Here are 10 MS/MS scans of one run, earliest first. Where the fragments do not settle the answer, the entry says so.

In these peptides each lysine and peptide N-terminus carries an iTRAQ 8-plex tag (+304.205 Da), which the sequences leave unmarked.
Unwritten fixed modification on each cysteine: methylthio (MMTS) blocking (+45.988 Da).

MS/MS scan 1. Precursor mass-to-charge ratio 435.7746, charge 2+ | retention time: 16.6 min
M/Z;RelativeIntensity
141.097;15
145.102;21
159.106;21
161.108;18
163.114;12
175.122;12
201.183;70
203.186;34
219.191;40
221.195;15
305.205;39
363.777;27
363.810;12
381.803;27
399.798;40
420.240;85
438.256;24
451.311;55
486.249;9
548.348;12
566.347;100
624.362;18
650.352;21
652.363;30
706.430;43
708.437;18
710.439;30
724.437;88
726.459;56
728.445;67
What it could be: unassigned

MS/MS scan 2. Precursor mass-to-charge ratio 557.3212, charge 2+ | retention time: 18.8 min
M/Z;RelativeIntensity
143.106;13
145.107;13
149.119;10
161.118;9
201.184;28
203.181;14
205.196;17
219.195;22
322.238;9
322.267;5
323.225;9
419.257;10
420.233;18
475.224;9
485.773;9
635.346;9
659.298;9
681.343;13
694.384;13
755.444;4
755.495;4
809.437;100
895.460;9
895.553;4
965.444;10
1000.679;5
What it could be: unassigned

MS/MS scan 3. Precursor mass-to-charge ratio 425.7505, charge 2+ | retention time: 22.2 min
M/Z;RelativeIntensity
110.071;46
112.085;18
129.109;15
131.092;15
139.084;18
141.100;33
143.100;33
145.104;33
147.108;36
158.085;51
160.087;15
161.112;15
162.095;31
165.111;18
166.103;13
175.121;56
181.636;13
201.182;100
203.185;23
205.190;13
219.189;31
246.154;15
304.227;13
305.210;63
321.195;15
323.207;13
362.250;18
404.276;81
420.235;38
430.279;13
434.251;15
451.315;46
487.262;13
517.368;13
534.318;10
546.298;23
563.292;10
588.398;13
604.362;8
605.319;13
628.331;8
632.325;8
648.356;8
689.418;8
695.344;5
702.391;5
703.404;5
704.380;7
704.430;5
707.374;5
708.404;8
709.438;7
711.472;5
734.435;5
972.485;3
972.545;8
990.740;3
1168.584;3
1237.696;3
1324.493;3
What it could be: unknown

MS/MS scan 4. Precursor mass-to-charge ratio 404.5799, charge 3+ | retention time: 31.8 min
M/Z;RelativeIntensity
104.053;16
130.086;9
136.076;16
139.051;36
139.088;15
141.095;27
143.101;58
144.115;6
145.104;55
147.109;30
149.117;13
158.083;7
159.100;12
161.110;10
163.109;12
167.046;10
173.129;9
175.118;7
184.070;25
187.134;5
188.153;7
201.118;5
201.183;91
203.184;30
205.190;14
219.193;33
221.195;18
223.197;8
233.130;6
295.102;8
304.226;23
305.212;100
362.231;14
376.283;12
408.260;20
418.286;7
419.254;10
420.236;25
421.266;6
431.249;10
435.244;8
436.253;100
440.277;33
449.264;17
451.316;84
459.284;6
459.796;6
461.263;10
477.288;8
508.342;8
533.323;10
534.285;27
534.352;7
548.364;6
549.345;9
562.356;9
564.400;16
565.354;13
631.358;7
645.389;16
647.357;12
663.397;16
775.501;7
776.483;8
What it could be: no reliable match

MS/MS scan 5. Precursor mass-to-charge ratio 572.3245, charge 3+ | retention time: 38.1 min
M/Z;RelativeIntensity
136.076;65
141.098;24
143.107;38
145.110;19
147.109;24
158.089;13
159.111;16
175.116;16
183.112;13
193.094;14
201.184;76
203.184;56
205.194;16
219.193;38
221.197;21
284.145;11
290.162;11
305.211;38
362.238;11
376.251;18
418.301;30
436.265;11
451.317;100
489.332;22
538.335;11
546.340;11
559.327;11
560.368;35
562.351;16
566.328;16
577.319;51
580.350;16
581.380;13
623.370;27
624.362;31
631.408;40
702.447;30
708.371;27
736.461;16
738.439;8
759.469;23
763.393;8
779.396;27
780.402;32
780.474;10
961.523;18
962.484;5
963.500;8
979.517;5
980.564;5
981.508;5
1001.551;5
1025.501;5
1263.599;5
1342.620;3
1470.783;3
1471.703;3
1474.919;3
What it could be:
#1 SQGMALSLGDK (0.75)
#2 another sequence or form (0.25)
Peak labels: intact tag (305.211), y1 (451.317), prec-H2O+++ (566.328), b3 (577.319), y3 (623.370), b4 (708.371), y4 (736.461), b5 (779.396), b7-H2O (961.523), b7-NH3 (962.484), b7 (979.517)

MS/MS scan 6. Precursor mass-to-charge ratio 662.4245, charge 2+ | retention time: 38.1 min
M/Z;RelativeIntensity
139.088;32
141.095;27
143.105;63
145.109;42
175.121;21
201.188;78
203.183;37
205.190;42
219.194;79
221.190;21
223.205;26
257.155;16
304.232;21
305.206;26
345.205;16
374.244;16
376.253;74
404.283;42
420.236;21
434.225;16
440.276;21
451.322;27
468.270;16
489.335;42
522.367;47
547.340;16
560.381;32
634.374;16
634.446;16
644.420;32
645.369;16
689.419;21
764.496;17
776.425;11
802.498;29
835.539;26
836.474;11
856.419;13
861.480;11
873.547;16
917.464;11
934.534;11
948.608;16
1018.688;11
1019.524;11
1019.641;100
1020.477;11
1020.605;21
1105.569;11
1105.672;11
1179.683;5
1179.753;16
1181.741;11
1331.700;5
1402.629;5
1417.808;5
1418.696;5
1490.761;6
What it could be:
#1 ALAEIAK (0.75)
#2 another sequence or form (0.25)
Peak labels: b1 (376.253), y1 (451.322), b2 (489.335), y2 (522.367), b3 (560.381), b4 (689.419), y4 (764.496), b5 (802.498), y5 (835.539), b6 (873.547), y6 (948.608)

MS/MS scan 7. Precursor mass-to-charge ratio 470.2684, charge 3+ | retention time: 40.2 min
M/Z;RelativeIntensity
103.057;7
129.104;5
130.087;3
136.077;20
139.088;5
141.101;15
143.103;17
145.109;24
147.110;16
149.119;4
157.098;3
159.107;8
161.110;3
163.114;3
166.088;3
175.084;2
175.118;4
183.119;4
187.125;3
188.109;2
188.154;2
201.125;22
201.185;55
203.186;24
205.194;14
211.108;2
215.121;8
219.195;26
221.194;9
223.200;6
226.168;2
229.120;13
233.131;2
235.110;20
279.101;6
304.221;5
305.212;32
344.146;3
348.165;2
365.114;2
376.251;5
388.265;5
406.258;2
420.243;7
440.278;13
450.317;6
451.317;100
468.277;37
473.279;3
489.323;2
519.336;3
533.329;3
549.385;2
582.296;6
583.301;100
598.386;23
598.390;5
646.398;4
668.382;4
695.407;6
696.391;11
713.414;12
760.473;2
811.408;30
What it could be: no peptide assigned

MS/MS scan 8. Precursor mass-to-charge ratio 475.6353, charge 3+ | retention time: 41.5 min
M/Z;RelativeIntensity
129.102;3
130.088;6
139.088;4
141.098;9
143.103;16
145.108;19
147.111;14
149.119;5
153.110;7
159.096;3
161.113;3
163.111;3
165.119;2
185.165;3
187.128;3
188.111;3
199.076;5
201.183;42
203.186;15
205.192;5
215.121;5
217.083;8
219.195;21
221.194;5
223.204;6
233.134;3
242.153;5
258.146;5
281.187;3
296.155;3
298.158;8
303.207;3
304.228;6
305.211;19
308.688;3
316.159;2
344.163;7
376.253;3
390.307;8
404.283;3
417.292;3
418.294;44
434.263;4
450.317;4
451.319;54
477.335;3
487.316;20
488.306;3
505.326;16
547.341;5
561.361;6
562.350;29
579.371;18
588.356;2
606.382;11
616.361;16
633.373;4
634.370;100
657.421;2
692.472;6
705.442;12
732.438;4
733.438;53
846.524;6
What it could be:
#1 ISEVLQK (0.90)
Bond coverage: 6 of 6
Peak labels: internal SE (217.083), intact tag (305.211), a1 (390.307), b1 (418.294), y1 (451.319), a2 (477.335), b2-H2O (487.316), b2 (505.326), y2-H2O (561.361), y2-NH3 (562.350), y2 (579.371), a3 (606.382), b3-H2O (616.361), b3 (634.370), y3 (692.472), a4 (705.442), b4 (733.438), b5 (846.524)

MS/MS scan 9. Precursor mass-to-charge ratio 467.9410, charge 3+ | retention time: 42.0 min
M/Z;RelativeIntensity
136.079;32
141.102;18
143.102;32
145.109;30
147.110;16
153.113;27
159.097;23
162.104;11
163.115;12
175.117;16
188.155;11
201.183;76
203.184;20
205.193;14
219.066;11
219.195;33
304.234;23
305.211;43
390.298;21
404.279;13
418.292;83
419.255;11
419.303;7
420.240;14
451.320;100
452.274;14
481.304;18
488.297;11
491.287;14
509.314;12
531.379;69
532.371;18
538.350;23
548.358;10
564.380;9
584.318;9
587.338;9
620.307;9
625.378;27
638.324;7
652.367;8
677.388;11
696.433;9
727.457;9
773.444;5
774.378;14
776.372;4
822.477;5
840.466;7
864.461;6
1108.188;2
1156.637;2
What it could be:
#1 LLPCSSK (0.95)
Bond coverage: 6 of 6
Peak labels: intact tag (305.211), a1 (390.298), b1 (418.292), y1 (451.320), b2 (531.379), y2 (538.350), y3 (625.378), y4 (774.378), b5 (864.461)

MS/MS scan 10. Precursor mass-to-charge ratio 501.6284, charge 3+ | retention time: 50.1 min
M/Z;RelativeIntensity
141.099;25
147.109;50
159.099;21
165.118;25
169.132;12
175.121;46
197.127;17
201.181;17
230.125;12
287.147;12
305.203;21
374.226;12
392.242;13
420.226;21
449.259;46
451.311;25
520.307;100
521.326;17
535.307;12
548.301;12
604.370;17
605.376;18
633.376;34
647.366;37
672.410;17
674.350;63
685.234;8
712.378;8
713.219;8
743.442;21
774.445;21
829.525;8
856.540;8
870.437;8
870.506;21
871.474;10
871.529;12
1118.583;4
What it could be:
#1 SGALPVAWLER (0.50)
#2 another sequence or form (0.50)
Peak labels: y1 (175.121), b1 (392.242), b2 (449.259), b3 (520.307), b4 (633.376), y5 (674.350)

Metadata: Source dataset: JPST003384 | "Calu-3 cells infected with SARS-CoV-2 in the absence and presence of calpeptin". In terms of species, the sample is from Homo sapiens. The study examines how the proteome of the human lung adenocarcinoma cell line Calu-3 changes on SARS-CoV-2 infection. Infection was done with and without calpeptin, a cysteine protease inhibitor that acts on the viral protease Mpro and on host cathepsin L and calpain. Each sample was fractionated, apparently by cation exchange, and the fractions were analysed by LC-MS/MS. Recorded for this sample: strain: Calu-3; material: cells. Proteolysis: trypsin. MS instrument: TripleTOF 5600.